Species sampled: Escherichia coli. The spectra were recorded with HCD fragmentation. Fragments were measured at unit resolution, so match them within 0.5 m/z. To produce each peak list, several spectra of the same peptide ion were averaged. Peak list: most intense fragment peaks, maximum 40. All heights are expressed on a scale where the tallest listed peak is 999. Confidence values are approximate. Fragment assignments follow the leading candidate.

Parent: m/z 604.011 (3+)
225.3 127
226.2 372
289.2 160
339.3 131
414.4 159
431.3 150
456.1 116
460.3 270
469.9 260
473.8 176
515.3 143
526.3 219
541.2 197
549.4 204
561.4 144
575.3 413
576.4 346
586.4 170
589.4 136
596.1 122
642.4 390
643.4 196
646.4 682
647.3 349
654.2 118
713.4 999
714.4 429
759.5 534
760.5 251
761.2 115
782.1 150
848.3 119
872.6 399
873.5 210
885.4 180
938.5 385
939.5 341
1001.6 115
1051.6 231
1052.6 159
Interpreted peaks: 460.3 y4 | 575.3 y5 | 646.4 y6 | 759.5 y7 | 872.6 y8 | 549.4 y10++ | 642.4 b6 | 713.4 b7 | 938.5 b9 | 469.9 b9++ | 1051.6 b10 | 526.3 b10++ | 643.4 b6 M+1 | 647.3 y6 M+1 | 714.4 b7 M+1 | 760.5 y7 M+1 | 873.5 y8 M+1 | 1052.6 b10 M+1
Proposed sequence: VRGTVEAPQLLADITAR (99%)
Elemental formula: C78H136N24O25; Monoisotopic mass: 1809.0108 Da; Backbone bonds with an ion: 7 of 16; Source protein: Translocation and assembly module subunit TamB (tamB, P39321); Taxon: Escherichia coli